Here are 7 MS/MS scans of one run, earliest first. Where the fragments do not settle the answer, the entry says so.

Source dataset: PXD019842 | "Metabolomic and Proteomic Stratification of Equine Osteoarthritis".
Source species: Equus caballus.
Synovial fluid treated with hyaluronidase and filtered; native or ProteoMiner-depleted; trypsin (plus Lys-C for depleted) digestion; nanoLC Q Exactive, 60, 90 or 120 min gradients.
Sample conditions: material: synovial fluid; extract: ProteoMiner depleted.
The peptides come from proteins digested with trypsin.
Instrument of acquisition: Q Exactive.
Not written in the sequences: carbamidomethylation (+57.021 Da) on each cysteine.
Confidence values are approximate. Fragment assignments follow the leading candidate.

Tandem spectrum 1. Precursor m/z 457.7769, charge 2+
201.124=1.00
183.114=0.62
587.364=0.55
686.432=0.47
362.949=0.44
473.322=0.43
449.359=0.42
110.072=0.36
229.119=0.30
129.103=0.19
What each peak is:
y4 473.322
y5 587.364
y6 686.432
b2 229.119
y1-H2O 129.103
a2 201.124
Possible peptides:
* EVVNAVRK	0.90
PTMs: none; Precursor mass error: +5.2 ppm; Intensity explained: 62%; Backbone bonds with an ion: 3 of 7; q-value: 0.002

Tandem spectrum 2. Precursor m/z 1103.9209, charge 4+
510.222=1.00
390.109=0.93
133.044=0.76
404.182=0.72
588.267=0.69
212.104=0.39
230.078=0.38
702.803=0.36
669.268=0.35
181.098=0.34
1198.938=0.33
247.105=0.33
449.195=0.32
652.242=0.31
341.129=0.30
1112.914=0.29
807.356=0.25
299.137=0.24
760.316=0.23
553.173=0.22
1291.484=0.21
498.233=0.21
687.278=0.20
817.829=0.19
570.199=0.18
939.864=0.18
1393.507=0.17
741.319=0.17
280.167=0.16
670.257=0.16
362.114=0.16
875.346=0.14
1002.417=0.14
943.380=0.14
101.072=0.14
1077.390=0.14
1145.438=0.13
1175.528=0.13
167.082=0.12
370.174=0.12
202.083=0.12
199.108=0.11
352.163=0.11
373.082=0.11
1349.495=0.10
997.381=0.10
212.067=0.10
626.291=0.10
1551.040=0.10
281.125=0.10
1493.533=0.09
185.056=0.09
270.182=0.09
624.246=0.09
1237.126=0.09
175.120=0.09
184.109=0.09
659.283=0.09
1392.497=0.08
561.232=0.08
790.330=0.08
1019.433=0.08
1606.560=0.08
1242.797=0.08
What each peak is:
y1 175.120
y3 449.195
y6 807.356
y6++ 404.182
y8 1019.433
y8++ 510.222
y10 1175.528
y10++ 588.267
y12++ 702.803
y13++ 760.316
y14++ 817.829
y15++ 875.346
y16++ 939.864
y17++ 997.381
y18++ 1077.390
y19++ 1112.914
y21++ 1198.938
y23++ 1291.484
y25++ 1392.497
y27++ 1493.533
y28++ 1551.040
y34+++ 1242.797
b2 230.078
b3 390.109
b6 687.278
y6-NH3 790.330
y8-NH3 1002.417
y29-NH3++ 1606.560
b2-H2O 212.067
b3-NH3 373.082
b5-H2O 570.199
b6-H2O 669.268
b6-NH3 670.257
a2 202.083
a3 362.114
a6 659.283
int. PT-H2O 181.098
int. PN-CO 184.109
int. PT 199.108
int. PN 212.104
int. PNS-H2O 281.125
int. PNS 299.137
int. PNSA 370.174
int. PNSAQ 498.233
int. PNSAQQ 626.291
immonium Q 101.072
immonium C(cam) 133.044
Possible peptides:
* DNCPTVPNSAQQDSDSDGQGDACDEDDDNDGVPDSRDNCR	0.99
PTMs: only the fixed ones; Precursor mass error: +6.1 ppm; Intensity explained: 81%; Backbone bonds with an ion: 21 of 39; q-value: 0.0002

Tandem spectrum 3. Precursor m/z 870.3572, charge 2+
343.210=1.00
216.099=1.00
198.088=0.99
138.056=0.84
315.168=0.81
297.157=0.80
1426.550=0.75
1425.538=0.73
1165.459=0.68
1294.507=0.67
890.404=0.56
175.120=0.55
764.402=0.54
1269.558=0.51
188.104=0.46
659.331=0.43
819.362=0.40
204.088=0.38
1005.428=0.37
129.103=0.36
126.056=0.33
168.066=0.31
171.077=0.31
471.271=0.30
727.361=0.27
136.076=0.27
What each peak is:
y1 175.120
y3 343.210
y4 471.271
y6 659.331
y7 819.362
y8 890.404
y9 1005.428
y10 1165.459
y11 1294.507
y12 1425.538
b2 216.099
b3 315.168
b2-H2O 198.088
b3-H2O 297.157
a2 188.104
y12 13C 1426.550
Possible peptides:
* NTVMECDACGMQPAR	0.99
PTMs: only the fixed ones; Precursor mass error: +5.9 ppm; Intensity explained: 72%; Backbone bonds with an ion: 11 of 14; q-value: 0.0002

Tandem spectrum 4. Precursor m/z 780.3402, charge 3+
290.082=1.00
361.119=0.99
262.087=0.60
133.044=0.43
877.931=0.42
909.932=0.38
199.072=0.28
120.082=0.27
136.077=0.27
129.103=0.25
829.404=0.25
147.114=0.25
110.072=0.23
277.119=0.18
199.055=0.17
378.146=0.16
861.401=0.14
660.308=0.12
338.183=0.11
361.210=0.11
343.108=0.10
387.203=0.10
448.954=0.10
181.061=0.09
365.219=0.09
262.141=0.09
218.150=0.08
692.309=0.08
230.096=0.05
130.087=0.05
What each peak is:
y1 147.114
y2 218.150
y3 365.219
y17++ 861.401
y18++ 909.932
b2 290.082
b3 361.119
y1-H2O 129.103
y1-NH3 130.087
y17-CH4SO++ 829.404
y18-CH4SO++ 877.931
b3-H2O 343.108
a1 133.044
a2 262.087
immonium H 110.072
immonium F 120.082
immonium Y 136.077
Possible peptides:
* CEACPPGYSGPTHEGVGM[Oxidation]AFAK	0.85
* anything else	0.15
PTMs: oxidation on M18; Precursor mass error: +7.3 ppm; Intensity explained: 78%; Backbone bonds with an ion: 7 of 21; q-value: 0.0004

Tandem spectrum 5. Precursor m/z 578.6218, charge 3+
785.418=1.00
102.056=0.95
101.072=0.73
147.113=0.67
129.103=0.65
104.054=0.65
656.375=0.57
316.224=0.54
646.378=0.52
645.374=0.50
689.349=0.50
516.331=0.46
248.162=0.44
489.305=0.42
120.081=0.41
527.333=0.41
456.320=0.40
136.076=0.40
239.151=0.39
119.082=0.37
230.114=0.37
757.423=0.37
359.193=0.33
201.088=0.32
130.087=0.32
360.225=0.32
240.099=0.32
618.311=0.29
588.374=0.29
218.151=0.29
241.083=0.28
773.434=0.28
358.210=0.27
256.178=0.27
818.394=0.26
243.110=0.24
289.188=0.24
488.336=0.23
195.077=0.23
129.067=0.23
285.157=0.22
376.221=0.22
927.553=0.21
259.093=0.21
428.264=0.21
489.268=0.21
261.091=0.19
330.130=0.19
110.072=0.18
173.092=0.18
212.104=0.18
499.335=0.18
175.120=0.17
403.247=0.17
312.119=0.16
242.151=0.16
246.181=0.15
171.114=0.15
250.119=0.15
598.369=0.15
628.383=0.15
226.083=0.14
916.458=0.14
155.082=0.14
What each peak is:
y1 147.113
y2 218.151
y3 289.188
y4 360.225
y5 489.268
y6 618.311
y7 689.349
y8 818.394
b4 428.264
b5 527.333
b6 656.375
b7 785.418
b8 916.458
y1-H2O 129.103
y1-NH3 130.087
a5 499.335
a6 628.383
a7 757.423
int. EAE-H2O 312.119
int. EAE 330.130
immonium E 102.056
immonium M 104.054
Possible peptides:
* LRSAVEEMEAEEAAAK	0.99
PTMs: none; Precursor mass error: +7.7 ppm; Intensity explained: 42%; Backbone bonds with an ion: 12 of 15; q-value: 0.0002

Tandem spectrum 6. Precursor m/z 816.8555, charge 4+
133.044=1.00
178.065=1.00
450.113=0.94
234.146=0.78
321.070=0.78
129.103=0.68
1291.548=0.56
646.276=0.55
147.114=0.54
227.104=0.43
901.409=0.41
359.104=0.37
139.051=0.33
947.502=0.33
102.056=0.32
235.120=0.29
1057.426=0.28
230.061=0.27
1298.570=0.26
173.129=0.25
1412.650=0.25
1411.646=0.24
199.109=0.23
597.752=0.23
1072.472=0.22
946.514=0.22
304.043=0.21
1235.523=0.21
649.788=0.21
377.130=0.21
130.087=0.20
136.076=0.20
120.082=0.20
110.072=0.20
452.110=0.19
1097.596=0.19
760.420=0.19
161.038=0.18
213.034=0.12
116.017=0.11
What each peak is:
y1 147.114
y2 234.146
y9 1057.426
y10++ 597.752
y11 1291.548
y11++ 646.276
y23+++ 901.409
b2 321.070
b3 450.113
y1-H2O 129.103
y1-NH3 130.087
a1 133.044
int. PE-CO 199.109
int. PE 227.104
int. PH 235.120
immonium E 102.056
immonium H 110.072
Possible peptides:
* CCELPALRDEETCPELPHSCSCSEISK	0.90
PTMs: only the fixed ones; Precursor mass error: +8.2 ppm; Intensity explained: 59%; Backbone bonds with an ion: 8 of 26; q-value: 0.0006

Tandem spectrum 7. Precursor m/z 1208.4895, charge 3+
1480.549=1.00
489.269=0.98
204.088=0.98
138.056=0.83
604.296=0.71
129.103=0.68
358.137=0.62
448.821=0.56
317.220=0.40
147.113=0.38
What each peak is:
y1 147.113
y3 317.220
y5 489.269
y6 604.296
y14 1480.549
b3 358.137
y1-H2O 129.103
Possible peptides:
* QDNCLLTPNSGQEDADNDGVGDQCDDDADGDGIK	0.60
* anything else	0.40